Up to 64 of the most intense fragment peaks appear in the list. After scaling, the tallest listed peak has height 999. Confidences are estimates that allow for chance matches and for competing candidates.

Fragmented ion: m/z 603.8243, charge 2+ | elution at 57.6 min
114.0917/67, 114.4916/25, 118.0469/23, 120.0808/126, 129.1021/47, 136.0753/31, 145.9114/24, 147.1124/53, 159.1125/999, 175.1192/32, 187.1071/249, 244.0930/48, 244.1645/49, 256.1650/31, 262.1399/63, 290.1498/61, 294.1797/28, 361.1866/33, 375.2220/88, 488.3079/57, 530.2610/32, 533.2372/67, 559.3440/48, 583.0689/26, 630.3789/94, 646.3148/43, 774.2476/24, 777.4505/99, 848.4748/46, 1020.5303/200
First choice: SVGDAFAALLDK (prob. 99%)
Chemical formula: C54H87N13O18; Precursor error: +4.0 ppm; Matched intensity: 83%; Backbone bonds with an ion: 9 of 11; Measured neutral mass: 1205.634 Da; Residues the ladder does not order: S1-V2, G3-D4
Fragment matches: 147.11 = y1+; 262.14 = y2+; 375.22 = y3+; 488.31 = y4+; 559.34 = y5+; 630.38 = y6+; 777.45 = y7+; 848.47 = y8+; 1020.53 = y10+; 187.11 = b2+; 129.10 = y1-H2O+; 159.11 = a2+; 244.09 = int. GDA; 256.17 = int. AAL; 290.15 = int. AFA; 361.19 = int. AFAA; 120.08 = F immonium

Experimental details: Proteolytic enzyme: trypsin. The instrument was Q Exactive, and the fragmentation method was HCD.